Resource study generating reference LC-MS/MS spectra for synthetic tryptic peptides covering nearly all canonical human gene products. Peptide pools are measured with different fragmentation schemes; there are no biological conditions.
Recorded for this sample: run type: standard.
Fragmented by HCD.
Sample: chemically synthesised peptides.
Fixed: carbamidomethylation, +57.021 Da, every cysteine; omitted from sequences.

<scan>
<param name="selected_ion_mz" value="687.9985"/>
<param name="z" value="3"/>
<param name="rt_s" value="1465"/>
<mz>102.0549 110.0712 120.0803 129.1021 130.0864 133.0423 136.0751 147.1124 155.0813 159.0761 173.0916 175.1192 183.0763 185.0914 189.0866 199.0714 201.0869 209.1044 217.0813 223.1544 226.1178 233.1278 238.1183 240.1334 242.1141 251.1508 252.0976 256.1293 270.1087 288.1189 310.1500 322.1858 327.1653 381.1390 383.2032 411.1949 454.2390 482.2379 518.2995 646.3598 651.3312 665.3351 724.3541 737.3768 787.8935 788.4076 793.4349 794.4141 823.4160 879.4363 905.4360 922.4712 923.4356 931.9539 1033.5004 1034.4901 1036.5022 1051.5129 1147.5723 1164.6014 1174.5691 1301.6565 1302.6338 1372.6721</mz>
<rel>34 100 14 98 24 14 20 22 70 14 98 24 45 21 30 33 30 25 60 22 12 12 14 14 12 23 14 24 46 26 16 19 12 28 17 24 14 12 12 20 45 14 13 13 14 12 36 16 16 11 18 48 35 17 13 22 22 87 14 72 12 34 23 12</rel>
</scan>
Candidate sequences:
1) EASEATTAHLEEFQRSQK [0.99]
Modifications: none
Intensity explained: 72%
Residues whose order the peaks leave open: E1-A2, R15-Q17
Ion assignments:
y1+: 147.1124
y4+: 518.2995
y5+: 646.3598
y6+: 793.4349
y7+: 922.4712
y8+: 1051.5129
y9+: 1164.6014
y10+: 1301.6565
y10++: 651.3312
y11+: 1372.6721
y12++: 737.3768
y13++: 787.8935
y14++: 823.4160
b2+: 201.0869
b3+: 288.1189
y1-H2O+: 129.1021
y1-NH3+: 130.0864
y7-NH3+: 905.4360
y8-H2O+: 1033.5004
y8-NH3+: 1034.4901
y9-NH3+: 1147.5723
y15-NH3++: 879.4363
b2-H2O+: 183.0763
b3-H2O+: 270.1087
a1+: 102.0549
a2+: 173.0916
int AS: 159.0761
int SE-CO: 189.0866
int SE-H2O: 199.0714
int AH: 209.1044
int SE: 217.0813
int HL-CO: 223.1544
int HL: 251.1508
int TAH: 310.1500
int AHL: 322.1858
int TTAH: 411.1949
H immonium: 110.0712
F immonium: 120.0803